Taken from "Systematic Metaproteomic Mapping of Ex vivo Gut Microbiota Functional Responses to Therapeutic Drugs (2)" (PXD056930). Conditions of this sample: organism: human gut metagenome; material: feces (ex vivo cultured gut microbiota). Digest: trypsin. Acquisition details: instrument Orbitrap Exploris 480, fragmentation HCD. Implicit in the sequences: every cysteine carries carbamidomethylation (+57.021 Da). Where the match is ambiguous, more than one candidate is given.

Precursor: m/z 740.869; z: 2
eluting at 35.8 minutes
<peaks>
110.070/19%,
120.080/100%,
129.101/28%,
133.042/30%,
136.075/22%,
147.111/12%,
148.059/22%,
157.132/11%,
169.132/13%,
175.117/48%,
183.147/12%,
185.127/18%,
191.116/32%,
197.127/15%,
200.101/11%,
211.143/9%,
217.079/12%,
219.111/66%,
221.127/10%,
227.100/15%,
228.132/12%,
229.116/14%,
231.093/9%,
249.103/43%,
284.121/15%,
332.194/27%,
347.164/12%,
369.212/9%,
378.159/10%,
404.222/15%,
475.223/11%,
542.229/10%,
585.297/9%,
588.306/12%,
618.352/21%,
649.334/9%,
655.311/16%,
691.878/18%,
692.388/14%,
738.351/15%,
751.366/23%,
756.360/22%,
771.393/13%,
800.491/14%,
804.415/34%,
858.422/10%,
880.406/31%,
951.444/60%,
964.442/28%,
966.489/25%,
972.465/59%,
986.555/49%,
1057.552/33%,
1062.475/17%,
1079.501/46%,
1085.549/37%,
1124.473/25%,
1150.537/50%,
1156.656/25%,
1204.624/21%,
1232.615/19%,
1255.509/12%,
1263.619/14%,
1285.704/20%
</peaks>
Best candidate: IAREDSVSNLFTE (almost certain, 99%)
Mods: none | Share of listed intensity explained: 28% | Bonds covered: 8 of 12 | Observed mass: 1479.723 Da | Residues whose order the peaks leave open: I1-A2, R3-D5, S6-V7
Assignments:
<peaks>
110.070/19% none,
120.080/100% imm F,
129.101/28% none,
133.042/30% none,
136.075/22% none,
147.111/12% none,
148.059/22% y1,
157.132/11% a2,
169.132/13% none,
175.117/48% none,
183.147/12% none,
185.127/18% b2,
191.116/32% none,
197.127/15% none,
200.101/11% none,
211.143/9% none,
217.079/12% none,
219.111/66% none,
221.127/10% none,
227.100/15% none,
228.132/12% none,
229.116/14% none,
231.093/9% y2-18,
249.103/43% y2,
284.121/15% none,
332.194/27% none,
347.164/12% none,
369.212/9% none,
378.159/10% y3-18,
404.222/15% none,
475.223/11% none,
542.229/10% none,
585.297/9% b5,
588.306/12% none,
618.352/21% none,
649.334/9% none,
655.311/16% none,
691.878/18% none,
692.388/14% none,
738.351/15% none,
751.366/23% none,
756.360/22% none,
771.393/13% b7,
800.491/14% none,
804.415/34% none,
858.422/10% b8,
880.406/31% none,
951.444/60% none,
964.442/28% none,
966.489/25% none,
972.465/59% b9,
986.555/49% none,
1057.552/33% a10,
1062.475/17% none,
1079.501/46% none,
1085.549/37% b10,
1124.473/25% none,
1150.537/50% none,
1156.656/25% none,
1204.624/21% a11,
1232.615/19% b11,
1255.509/12% none,
1263.619/14% none,
1285.704/20% none
</peaks>
Probably mixed in: AFEHGITPIMCCGETLTQR, 3+, precursor 741.01. Ions: y1 175.12, b2 219.11, y3 404.22, b5 542.23, y5 618.35, b6 655.31, b7 756.36, y7 804.42, y8 964.44, b9 966.49, y9 1124.47, y10 1255.51